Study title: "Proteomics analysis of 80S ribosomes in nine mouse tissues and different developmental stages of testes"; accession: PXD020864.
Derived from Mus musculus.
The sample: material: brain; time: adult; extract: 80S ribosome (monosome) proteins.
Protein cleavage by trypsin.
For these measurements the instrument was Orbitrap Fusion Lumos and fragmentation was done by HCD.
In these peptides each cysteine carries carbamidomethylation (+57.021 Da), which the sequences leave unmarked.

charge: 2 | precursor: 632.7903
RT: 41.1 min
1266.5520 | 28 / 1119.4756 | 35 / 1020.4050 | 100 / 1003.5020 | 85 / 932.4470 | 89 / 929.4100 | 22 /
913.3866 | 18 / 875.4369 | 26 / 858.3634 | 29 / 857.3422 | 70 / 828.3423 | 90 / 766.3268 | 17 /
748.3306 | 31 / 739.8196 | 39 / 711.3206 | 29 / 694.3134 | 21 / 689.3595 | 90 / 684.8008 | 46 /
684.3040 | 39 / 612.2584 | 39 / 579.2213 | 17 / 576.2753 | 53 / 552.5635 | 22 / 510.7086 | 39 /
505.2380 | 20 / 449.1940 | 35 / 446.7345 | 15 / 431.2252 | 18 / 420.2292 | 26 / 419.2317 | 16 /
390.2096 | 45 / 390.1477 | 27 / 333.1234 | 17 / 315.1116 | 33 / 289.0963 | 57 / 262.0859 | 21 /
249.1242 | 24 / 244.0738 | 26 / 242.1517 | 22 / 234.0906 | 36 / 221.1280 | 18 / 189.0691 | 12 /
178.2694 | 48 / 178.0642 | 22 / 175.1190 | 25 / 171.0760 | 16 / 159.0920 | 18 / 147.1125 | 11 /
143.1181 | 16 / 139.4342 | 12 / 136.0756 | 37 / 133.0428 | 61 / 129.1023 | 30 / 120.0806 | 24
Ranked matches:
- CTAGWLADGSAR - 0.99
PTMs: only the fixed ones; Precursor mass error: -0.5 ppm; Intensity explained: 31%; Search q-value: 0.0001; Protein: Hyaluronan and proteoglycan link protein 4 (Hapln4, Q80WM4); Location: 316-327; Species: Mus musculus
Ions assigned: 133.04 is a1, 159.09 is imm(W), 175.12 is y1, 234.09 is a2, 244.07 is b2-18, 262.09 is b2, 315.11 is b3-18, 333.12 is b3, 390.15 is b4, 390.21 is y4, 505.24 is y5, 576.28 is y6, 689.36 is y7, 875.44 is y8, 1003.50 is y10